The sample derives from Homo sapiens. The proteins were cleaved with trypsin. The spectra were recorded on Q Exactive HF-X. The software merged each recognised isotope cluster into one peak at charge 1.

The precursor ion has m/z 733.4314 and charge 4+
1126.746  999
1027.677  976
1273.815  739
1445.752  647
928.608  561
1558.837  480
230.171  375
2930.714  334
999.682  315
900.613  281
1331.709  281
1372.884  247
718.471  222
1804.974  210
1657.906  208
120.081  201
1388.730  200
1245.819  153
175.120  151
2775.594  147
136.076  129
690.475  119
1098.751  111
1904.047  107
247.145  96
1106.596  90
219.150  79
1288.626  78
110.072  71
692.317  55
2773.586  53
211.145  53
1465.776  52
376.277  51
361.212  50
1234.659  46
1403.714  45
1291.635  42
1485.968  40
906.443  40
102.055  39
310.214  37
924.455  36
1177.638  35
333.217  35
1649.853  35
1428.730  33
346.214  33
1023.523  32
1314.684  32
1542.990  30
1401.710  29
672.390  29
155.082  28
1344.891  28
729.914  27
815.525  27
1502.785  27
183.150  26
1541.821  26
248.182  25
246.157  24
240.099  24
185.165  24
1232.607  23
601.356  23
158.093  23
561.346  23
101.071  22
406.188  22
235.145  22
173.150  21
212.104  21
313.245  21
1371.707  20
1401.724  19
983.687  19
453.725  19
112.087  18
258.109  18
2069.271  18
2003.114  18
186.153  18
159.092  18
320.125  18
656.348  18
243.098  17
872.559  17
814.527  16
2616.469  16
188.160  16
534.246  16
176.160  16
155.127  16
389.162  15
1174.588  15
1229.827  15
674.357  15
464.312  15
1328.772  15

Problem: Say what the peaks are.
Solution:
y(1) 175.120
y(2) 246.157
y(3) 406.188
y(4) 534.246
y(6) 692.317
y(8) 1106.596
y(9) 1177.638
y(10) 1234.659
y(11) 1331.709
y(12) 1388.730
y(13) 1445.752
y(14) 1558.837
y(15) 1657.906
y(16) 1804.974
y(17) 1904.047
y(18) 2003.114
b(1) 361.212
b(2) 718.471
b(3) 815.525
b(4) 928.608
b(5) 1027.677
b(6) 1126.746
b(7) 1273.815
b(8) 1372.884
b(9) 1485.968
b(10) 1542.990
y(1)-NH3 158.093
y(3)-NH3 389.162
y(11)-NH3 1314.684
y(12)-NH3 1371.707
y(13)-NH3 1428.730
y(14)-NH3 1541.821
a(1) 333.217
a(2) 690.475
a(4) 900.613
a(5) 999.682
a(6) 1098.751
a(7) 1245.819
a(8) 1344.891
precursor 2930.714
internal GP 155.082
internal PL-CO 183.150
internal PL 211.145
internal GGP 212.104
internal VF-CO 219.150
internal VF 247.145
internal PLV 310.214
internal VVF 346.214
Q immonium 101.071
R-NH3 immonium 112.087
F immonium 120.081
cleaved tag 230.171

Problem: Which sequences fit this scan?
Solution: [TMT6plex]-MK[TMT6plex]PLVVFVLGGPGAGK[TMT6plex]GTQC[Carbamidomethyl]AR
Chance of being right: 99%

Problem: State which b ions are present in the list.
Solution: b1, b2, b3, b4, b5, b6, b7, b8, b9 and b10.

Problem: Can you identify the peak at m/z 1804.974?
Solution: m/z 1804.974 = y(16); the last 16 residues (FVLGGPGAGKGTQCAR), charge 1+.

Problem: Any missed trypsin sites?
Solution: n = 1; after K16.

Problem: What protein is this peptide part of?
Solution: UMP-CMP kinase (CMPK1, P30085), residues 1 to 22.